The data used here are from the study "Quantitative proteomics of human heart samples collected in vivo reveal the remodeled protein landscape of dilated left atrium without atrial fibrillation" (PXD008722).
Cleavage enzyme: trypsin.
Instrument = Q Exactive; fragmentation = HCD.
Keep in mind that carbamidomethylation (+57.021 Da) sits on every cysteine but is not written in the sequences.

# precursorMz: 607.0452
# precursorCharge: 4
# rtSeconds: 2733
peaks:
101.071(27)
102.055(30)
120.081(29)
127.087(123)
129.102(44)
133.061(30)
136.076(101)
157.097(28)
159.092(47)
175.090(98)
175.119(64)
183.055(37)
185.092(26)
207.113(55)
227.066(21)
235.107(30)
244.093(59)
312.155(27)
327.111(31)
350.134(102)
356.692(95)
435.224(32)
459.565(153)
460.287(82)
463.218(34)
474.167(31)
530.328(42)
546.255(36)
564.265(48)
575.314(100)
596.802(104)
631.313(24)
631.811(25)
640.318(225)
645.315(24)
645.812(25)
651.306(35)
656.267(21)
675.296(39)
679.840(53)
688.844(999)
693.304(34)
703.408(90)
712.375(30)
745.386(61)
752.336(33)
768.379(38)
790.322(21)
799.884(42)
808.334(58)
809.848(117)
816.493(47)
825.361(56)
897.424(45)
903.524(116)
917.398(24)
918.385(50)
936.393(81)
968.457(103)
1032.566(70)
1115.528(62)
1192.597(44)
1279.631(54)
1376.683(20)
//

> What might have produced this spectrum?
YADLTEDQLPSCESLKDTIAR
Confidence: 0.99

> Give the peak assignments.
101.071 Q immonium
102.055 E immonium
136.076 Y immonium
157.097 internal-PS-CO
175.119 y1
185.092 internal-PS
207.113 a2
235.107 b2
244.093 internal-DQ
350.134 b3
435.224 a4
459.565 y12 3+
460.287 y4
463.218 b4
474.167 internal-PSCE
546.255 b5-H2O
564.265 b5
575.314 y5
596.802 y10 2+
631.313 y11-H2O 2+
631.811 y11-NH3 2+
640.318 y11 2+
675.296 b6-H2O
679.840 y12-H2O 2+
688.844 y12 2+
693.304 b6
703.408 y6
745.386 y13 2+
790.322 b7-H2O
808.334 b7
816.493 y7
903.524 y8
918.385 b8-H2O
936.393 b8
1032.566 y9
1192.597 y10
1279.631 y11
1376.683 y12
Probably co-isolated: AMDSDWFAENYMGRK [z=3] - y6 768.379, y7 897.424, y8 968.457, y9 1115.528